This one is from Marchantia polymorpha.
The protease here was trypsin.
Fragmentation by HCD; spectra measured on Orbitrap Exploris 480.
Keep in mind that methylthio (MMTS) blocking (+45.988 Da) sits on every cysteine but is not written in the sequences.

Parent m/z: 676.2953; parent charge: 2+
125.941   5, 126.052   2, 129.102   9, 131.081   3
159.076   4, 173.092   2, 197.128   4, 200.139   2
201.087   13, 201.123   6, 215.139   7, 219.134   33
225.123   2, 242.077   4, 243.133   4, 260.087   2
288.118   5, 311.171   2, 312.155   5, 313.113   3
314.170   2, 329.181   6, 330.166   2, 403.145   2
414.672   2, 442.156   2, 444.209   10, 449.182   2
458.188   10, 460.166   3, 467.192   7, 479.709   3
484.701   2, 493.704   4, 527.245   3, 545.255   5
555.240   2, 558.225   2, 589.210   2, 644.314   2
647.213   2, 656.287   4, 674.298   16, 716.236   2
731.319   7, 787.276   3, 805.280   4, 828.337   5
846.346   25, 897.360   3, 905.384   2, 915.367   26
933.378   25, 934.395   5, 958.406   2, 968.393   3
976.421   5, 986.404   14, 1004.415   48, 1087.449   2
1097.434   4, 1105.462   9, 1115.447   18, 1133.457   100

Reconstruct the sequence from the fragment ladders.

With m/z 676.2953 and charge 2+, the precursor has a neutral mass of 1350.576 Da.

b ladder, starting at 1.007 for a proton, read from the N-terminus:
b2 200.139: +199.132 = possibly A + K (order not shown)
b3 329.181: +129.042 = E
b4 444.209: +115.028 = D
b5 545.255: +101.046 = T
b6 674.298: +129.043 = E
b7 731.319: +57.021 = G
b8 846.346: +115.027 = D
b9 933.378: +87.032 = S
b10 1004.415: +71.037 = A
b11 1133.457: +129.042 = E
(MH+ - H2O) less the final b ion: 200.12 = possibly L/I + S, or T + V (order not shown)

Result: [199.132 Da]EDTEGDSAE[200.12 Da], incomplete where a mass is shown.

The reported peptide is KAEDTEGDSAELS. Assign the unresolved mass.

199.132: KA, 199.132 by calculation
200.12: LS, 200.116 by calculation
Whole peptide: calculated 1350.579 Da, measured 1350.576.

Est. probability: 99%
Fragment assignments: 131.08 [internal SA-CO]; 159.08 [internal SA]; 173.09 [internal AE-CO]; 200.14 [b2]; 201.09 [internal AE]; 201.12 [y2-H2O]; 215.14 [internal EL-CO]; 219.13 [y2]; 225.12 [internal EL-H2O]; 242.08 [internal GDS-H2O]; 243.13 [internal EL]; 260.09 [internal GDS]; 288.12 [internal TEG]; 311.17 [b3-H2O]; 312.16 [b3-NH3]; 314.17 [internal AEL]; 329.18 [b3]; 330.17 [y3-H2O]; 403.15 [internal DTEG]; 414.67 [b8-H2O(2+)]; 444.21 [b4]; 458.19 [b9-H2O(2+)]; 467.19 [b9(2+)]; 493.70 [b10-H2O(2+)]; 527.25 [b5-H2O]; 545.26 [b5]; 558.23 [b11-H2O(2+)]; 656.29 [b6-H2O]; 674.30 [b6]; 731.32 [b7]; 828.34 [b8-H2O]; 846.35 [b8]; 905.38 [a9]; 915.37 [b9-H2O]; 933.38 [b9]; 976.42 [a10]; 986.40 [b10-H2O]; 1004.42 [b10]; 1105.46 [a11]; 1115.45 [b11-H2O]; 1133.46 [b11]